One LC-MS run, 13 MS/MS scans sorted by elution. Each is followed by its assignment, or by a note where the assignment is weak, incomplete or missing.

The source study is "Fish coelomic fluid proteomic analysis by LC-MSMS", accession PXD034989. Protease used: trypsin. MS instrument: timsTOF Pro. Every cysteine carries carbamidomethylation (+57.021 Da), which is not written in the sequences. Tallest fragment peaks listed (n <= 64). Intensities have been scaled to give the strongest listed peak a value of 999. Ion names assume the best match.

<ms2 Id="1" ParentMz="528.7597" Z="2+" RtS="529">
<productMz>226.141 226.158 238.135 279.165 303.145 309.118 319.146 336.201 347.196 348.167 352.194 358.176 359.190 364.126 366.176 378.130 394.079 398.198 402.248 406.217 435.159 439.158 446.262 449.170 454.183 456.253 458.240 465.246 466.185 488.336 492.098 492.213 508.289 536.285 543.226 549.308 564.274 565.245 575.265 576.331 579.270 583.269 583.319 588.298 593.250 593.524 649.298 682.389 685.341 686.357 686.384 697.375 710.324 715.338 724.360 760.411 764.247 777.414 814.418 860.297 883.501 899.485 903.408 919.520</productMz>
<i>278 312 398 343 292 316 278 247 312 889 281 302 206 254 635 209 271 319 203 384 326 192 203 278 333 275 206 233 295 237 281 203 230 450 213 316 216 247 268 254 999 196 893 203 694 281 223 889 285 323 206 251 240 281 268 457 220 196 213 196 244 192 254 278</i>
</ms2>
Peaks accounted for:
  347.196 y3
  446.262 y4
  583.319 y5
  682.389 y6
  710.324 b6
  593.250 b5-H2O
First choice: ENMVHVEAK
Probability: 0.95
Runners-up: -
Modified residues: none
Precursor error: -2.0 ppm
Intensity explained: 16%
Order not fixed by the main ion series: E1-M3, E7-K9

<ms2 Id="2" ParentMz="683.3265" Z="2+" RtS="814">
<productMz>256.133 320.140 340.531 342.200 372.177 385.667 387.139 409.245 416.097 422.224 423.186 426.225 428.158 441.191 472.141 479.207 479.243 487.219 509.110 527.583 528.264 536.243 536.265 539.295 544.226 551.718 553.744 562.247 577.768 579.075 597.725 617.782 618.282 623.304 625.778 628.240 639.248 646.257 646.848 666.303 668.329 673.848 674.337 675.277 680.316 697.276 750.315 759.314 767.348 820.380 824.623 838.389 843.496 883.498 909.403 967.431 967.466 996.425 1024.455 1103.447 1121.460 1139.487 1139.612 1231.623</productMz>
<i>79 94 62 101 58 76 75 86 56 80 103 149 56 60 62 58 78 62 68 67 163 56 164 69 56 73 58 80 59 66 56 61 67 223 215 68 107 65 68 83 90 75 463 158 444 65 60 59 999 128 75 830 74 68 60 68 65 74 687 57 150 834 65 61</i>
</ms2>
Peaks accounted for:
  422.224 y4
  479.243 y5
  536.265 y6
  623.304 y7
  680.316 y8
  767.348 y9
  838.389 y10
  967.431 y11
  1024.455 y12
  1139.487 y13
  342.200 b3
  528.264 b5
  750.315 y9-NH3
  820.380 y10-H2O
  1121.460 y13-H2O
  617.782 y14-H2O 2+
  618.282 y14-NH3 2+
  668.329 b7-H2O
First choice: LLDGEASGSGGSSTK
Probability: 0.99
Runners-up: -
Modified residues: none
Precursor error: -2.6 ppm
Intensity explained: 57%
Protein: Keratin 15 (LOC115178696, A0A673ZHK8)
Order not fixed by the main ion series: S12-K15

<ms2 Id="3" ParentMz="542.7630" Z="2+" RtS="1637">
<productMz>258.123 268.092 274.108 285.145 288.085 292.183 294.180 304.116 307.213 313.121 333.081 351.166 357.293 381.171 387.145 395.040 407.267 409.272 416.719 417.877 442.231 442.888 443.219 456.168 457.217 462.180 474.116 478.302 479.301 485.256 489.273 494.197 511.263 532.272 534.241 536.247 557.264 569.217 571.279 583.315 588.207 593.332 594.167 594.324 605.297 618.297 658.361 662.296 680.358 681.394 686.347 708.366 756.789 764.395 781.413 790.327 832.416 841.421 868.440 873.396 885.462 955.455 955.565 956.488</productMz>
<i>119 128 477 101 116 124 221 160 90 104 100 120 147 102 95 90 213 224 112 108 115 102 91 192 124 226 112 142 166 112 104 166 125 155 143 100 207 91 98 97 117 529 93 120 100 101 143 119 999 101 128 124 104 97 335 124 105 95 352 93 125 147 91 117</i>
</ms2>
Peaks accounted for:
  294.180 y2
  407.267 y3
  478.302 y4
  593.332 y5
  680.358 y6
  781.413 y7
  868.440 y8
  955.455 y9
  304.116 b3
  764.395 y7-NH3
  387.145 b4-H2O
  534.241 prec-NH3 2+
First choice: ESSTSDALFK
Probability: 0.99
Runners-up: -
Modified residues: none
Precursor error: +2.8 ppm
Intensity explained: 34%
Order not fixed by the main ion series: F9-K10

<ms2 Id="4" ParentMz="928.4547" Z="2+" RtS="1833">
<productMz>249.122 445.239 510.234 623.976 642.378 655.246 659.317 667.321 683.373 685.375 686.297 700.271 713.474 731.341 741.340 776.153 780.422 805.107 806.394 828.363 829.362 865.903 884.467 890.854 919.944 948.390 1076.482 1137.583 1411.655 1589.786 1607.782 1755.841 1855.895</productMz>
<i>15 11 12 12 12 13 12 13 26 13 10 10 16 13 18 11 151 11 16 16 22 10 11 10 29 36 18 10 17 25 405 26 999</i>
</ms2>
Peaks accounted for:
  683.373 y6
  780.422 y7
  1137.583 y10
  1411.655 y12
  1607.782 y14
  249.122 b2
  445.239 b4
  948.390 b8
  1076.482 b9
  741.340 b13 2+
  1589.786 y14-H2O
  919.944 prec-NH3 2+
  1855.895 prec
  700.271 int(PVCNND)
First choice: TFPVCNNDKPPPNVEK
Probability: 0.90
Runners-up: -
Modified residues: only the fixed ones
Precursor error: +0.8 ppm
Intensity explained: 87%
Protein: Complement component C7 (c7a, A0A673ZHV4)
Order not fixed by the main ion series: T1-F2, P3-V4, C5-N6, N7-D8, P11-N13, V14-K16

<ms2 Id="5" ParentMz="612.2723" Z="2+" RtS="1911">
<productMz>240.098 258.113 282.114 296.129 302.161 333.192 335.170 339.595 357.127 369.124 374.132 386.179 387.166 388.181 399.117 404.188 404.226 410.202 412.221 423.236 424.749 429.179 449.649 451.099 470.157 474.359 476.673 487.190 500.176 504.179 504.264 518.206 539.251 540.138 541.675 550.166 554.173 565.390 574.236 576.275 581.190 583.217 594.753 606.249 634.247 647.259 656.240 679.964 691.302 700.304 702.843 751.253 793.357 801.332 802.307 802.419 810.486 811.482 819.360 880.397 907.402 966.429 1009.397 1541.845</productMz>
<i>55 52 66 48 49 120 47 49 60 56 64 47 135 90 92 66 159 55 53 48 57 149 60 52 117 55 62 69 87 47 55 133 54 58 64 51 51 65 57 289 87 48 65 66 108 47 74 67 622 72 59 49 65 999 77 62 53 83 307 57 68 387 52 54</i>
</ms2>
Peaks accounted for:
  333.192 y2
  404.226 y3
  576.275 y5
  691.302 y6
  819.360 y7
  966.429 y8
  240.098 b2-H2O
  387.166 b3-H2O
First choice: EQFQDGDAWK
Probability: 0.99
Runners-up: -
Modified residues: none
Precursor error: +3.7 ppm
Intensity explained: 31%
Order not fixed by the main ion series: E1-Q2, G6-D7, W9-K10

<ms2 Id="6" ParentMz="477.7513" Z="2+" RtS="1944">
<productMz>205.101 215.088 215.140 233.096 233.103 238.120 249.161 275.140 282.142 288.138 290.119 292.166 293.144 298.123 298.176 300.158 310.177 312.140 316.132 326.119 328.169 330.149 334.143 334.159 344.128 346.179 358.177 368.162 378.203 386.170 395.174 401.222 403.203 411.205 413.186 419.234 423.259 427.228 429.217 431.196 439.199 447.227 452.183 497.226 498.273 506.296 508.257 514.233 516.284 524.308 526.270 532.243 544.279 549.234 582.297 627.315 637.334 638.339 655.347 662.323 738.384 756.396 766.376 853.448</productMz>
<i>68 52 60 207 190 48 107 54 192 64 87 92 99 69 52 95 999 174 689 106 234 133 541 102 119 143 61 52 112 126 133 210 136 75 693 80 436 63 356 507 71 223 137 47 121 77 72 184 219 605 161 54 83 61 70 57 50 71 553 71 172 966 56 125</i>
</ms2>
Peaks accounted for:
  310.177 y2
  423.259 y3
  524.308 y4
  655.347 y5
  756.396 y6
  853.448 y7
  427.228 y7 2+
  300.158 b3
  431.196 b4
  532.243 b5
  292.166 y2-H2O
  506.296 y4-H2O
  637.334 y5-H2O
  738.384 y6-H2O
  282.142 b3-H2O
  413.186 b4-H2O
  514.233 b5-H2O
  627.315 b6-H2O
  403.203 a4
  205.101 int(TM-CO)
  215.140 int(TL)
  233.096 int(TM)
  312.140 int(PTM-H2O)
  316.132 int(TMT-H2O)
  328.169 int(MTL-H2O)
  330.149 int(PTM)
  334.143 int(TMT)
  346.179 int(MTL)
  378.203 int(TLY)
  447.227 int(TMTL)
  544.279 int(PTMTL)
First choice: TPTMTLYK
Probability: 0.99
Runners-up: -
Modified residues: none
Precursor error: -1.2 ppm
Intensity explained: 72%
Protein: Vitellogenin (LOC115192166, A0A674F735)
Order not fixed by the main ion series: Y7-K8

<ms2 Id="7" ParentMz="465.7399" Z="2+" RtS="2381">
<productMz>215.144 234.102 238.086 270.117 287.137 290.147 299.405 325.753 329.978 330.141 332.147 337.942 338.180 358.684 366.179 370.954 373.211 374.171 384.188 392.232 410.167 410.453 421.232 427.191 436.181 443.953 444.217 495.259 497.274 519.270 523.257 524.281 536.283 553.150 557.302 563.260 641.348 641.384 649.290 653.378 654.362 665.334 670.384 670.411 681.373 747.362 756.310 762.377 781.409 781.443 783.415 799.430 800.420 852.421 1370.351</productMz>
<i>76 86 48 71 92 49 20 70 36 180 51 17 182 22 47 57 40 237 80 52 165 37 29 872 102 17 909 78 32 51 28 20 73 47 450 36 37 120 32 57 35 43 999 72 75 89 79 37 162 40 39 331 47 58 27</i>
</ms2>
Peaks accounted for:
  290.147 y2
  444.217 y4
  557.302 y5
  670.384 y6
  799.430 y7
  374.171 b3
  330.141 y3-NH3
  427.191 y4-NH3
  781.409 y7-H2O
First choice: MELLPGDR
Probability: 0.99
Runners-up: -
Modified residues: none
Precursor error: +1.3 ppm
Intensity explained: 61%
Order not fixed by the main ion series: P5-G6, D7-R8

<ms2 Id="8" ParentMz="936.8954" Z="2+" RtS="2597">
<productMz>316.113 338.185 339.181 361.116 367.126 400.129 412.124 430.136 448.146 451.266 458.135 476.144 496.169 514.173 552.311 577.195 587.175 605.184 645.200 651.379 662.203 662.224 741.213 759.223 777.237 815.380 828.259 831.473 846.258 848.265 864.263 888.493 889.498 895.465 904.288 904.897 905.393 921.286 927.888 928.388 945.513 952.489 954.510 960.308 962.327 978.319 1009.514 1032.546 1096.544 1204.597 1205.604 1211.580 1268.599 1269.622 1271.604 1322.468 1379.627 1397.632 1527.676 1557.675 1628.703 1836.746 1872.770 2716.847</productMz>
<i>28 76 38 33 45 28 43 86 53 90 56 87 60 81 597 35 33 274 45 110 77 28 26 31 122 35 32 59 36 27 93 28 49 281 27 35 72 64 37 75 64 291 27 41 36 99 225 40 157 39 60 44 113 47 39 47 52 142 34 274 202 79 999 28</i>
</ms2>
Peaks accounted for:
  338.185 y2
  451.266 y3
  552.311 y4
  651.379 y5
  895.465 y7
  952.489 y8
  1009.514 y9
  1096.544 y10
  1211.580 y11
  1268.599 y12
  1397.632 y13
  1557.675 y14
  1628.703 y15
  316.113 b3
  476.144 b4
  605.184 b5
  662.203 b6
  777.237 b7
  864.263 b8
  921.286 b9
  978.319 b10
  831.473 y7-CH4SO
  888.493 y8-CH4SO
  945.513 y9-CH4SO
  1032.546 y10-CH4SO
  1204.597 y12-CH4SO
  1379.627 y13-H2O
  458.135 b4-H2O
  587.175 b5-H2O
  759.223 b7-H2O
  846.258 b8-H2O
  960.308 b10-H2O
  448.146 a4
  577.195 a5
  927.888 prec-H2O 2+
  928.388 prec-NH3 2+
  1872.770 prec
  361.116 int(ACE)
First choice: EDACEGDSGGPM(ox)VTLYR
Probability: 0.99
Runners-up: -
Modified residues: oxidation on M12
Precursor error: +5.2 ppm
Intensity explained: 82%
Order not fixed by the main ion series: E1-D2, P11-M12, Y16-R17

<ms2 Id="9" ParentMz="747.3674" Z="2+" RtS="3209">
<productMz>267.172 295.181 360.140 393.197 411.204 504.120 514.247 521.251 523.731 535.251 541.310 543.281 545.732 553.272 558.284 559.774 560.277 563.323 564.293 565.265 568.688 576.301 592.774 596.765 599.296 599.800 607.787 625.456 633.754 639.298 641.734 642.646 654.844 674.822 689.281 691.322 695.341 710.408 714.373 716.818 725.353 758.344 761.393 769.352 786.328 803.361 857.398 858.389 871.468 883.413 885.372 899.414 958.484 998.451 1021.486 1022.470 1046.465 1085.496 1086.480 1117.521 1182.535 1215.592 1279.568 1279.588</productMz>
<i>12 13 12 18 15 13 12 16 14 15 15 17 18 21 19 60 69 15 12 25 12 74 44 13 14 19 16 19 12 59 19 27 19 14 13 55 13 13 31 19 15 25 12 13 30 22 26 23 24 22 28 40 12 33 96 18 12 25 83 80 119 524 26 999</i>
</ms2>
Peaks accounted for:
  885.372 y7
  998.451 y8
  1182.535 y10
  1279.588 y11
  1021.486 y9-CH4SO
  1215.592 y11-CH4SO
  639.298 int(PPSLED)
  689.281 int(PSLEDM(ox))
First choice: ITPPSLEDM(ox)LM(ox)SK
Probability: 0.90
Runners-up: -
Modified residues: oxidation on M9 and oxidation on M11
Precursor error: +3.3 ppm
Intensity explained: 58%
Order not fixed by the main ion series: I1-T2, P4-S5, E7-K13

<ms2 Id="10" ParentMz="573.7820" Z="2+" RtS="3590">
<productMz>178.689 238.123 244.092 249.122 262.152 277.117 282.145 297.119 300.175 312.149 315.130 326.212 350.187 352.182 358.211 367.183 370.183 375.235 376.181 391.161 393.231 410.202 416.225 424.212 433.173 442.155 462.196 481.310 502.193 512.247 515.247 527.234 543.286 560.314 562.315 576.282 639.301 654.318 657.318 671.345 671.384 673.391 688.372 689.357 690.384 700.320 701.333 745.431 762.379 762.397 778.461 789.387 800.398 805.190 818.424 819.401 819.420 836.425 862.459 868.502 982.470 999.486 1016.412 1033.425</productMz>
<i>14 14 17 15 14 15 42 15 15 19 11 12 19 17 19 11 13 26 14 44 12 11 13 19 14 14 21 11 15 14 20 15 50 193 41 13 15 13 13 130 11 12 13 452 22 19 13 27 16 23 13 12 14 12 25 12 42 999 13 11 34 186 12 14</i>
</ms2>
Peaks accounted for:
  262.152 y2
  375.235 y3
  560.314 y5
  689.357 y6
  836.425 y7
  999.486 y8
  358.211 y3-NH3
  543.286 y5-NH3
  671.345 y6-H2O
  819.401 y7-NH3
  410.202 y7-NH3 2+
  982.470 y8-NH3
  244.092 int(EN)
  249.122 int(FE-CO)
  277.117 int(FE)
  297.119 int(ENA-H2O)
  315.130 int(ENA)
  391.161 int(FEN)
  462.196 int(FENA)
First choice: FYFENALSR
Probability: 0.99
Runners-up: -
Modified residues: none
Precursor error: -1.0 ppm
Intensity explained: 75%
Order not fixed by the main ion series: N5-A6, S8-R9

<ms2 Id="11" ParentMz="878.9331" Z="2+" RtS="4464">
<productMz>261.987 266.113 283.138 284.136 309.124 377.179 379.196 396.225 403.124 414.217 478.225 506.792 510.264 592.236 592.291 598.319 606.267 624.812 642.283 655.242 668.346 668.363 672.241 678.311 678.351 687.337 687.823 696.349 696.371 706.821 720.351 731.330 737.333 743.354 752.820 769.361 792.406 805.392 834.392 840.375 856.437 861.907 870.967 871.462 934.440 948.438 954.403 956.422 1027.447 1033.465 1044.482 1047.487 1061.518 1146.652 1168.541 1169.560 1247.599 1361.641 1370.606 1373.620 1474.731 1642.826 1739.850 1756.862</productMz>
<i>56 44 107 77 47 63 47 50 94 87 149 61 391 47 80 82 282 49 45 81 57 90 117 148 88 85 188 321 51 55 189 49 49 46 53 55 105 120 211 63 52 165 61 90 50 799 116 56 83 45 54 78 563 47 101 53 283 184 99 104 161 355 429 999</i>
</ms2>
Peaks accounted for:
  377.179 y3
  478.225 y4
  720.351 y6
  834.392 y7
  948.438 y8
  1061.518 y9
  1247.599 y10
  1361.641 y11
  1474.731 y12
  1642.826 y14
  283.138 b3
  396.225 b4
  510.264 b5
  696.349 b6
  1044.482 y9-NH3
  266.113 b3-NH3
  379.196 b4-NH3
  792.406 b7-NH3
  668.346 a6
  1756.862 prec
First choice: NPAINWINNLETDSR
Probability: 0.99
Runners-up: -
Modified residues: none
Precursor error: -1.3 ppm
Intensity explained: 56%
Order not fixed by the main ion series: P2-A3, L10-E11, D13-R15

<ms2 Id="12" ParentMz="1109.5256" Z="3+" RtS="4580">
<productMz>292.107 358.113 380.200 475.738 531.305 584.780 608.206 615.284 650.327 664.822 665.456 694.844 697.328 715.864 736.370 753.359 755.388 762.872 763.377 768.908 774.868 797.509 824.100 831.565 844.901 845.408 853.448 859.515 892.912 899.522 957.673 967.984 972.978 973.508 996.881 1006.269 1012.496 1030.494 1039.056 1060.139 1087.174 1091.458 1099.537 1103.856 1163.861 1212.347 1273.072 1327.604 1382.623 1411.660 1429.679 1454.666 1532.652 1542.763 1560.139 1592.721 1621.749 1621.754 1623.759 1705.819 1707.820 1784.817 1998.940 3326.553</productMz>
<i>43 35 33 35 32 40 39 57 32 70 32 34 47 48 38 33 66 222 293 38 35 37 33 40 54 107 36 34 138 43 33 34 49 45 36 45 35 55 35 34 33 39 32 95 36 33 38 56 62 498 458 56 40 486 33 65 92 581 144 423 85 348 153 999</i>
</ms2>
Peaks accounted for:
  531.305 y5
  1382.623 y13
  1621.749 y16
  1784.817 y17
  892.912 y17 2+
  1998.940 y19
  1099.537 y22 2+
  664.822 b14 2+
  1429.679 b15
  1542.763 b16
  1705.819 b17
  972.978 b20 2+
  584.780 b12-H2O 2+
  1411.660 b15-H2O
  762.872 b16-H2O 2+
  763.377 b16-NH3 2+
  844.901 b17-NH3 2+
  1273.072 b26-NH3 2+
  1103.856 prec-NH3 3+
  3326.553 prec
  845.408 b17-NH3 2+ iso1
First choice: SLHGTQYTSGPGAATIYPAAGGSDDWAYDLGVK
Probability: 0.60
Runners-up: another sequence or form (confidence 0.40)

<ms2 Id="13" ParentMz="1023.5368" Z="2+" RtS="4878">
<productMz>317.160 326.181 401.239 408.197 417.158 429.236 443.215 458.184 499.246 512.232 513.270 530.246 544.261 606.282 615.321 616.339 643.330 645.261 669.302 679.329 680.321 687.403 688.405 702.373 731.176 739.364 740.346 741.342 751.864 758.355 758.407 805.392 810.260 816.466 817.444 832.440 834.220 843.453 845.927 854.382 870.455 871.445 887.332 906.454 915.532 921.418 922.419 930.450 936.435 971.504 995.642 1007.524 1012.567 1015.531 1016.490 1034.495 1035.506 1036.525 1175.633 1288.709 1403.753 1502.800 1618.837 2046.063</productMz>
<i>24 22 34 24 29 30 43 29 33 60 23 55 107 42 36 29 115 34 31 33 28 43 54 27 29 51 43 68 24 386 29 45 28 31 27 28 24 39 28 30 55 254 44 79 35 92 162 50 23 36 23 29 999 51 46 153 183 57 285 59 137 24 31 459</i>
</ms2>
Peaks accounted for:
  687.403 y6
  915.532 y8
  1012.567 y9
  1175.633 y10
  1288.709 y11
  1403.753 y12
  702.373 y12 2+
  1502.800 y13
  429.236 b4
  544.261 b5
  643.330 b6
  758.355 b7
  871.445 b8
  1034.495 b9
  740.346 b7-H2O
  1016.490 b9-H2O
  401.239 a4
  2046.063 prec
  443.215 int(DIDV)
  1035.506 b9 iso1
First choice: ISDIDVDLYPVENDVIVK
Probability: 0.90
Runners-up: -
Modified residues: none
Precursor error: +1.1 ppm
Intensity explained: 66%
Protein: Vitellogenin (LOC115192166, A0A674F724)
Order not fixed by the main ion series: I1-I4, V11-E12, N13-K18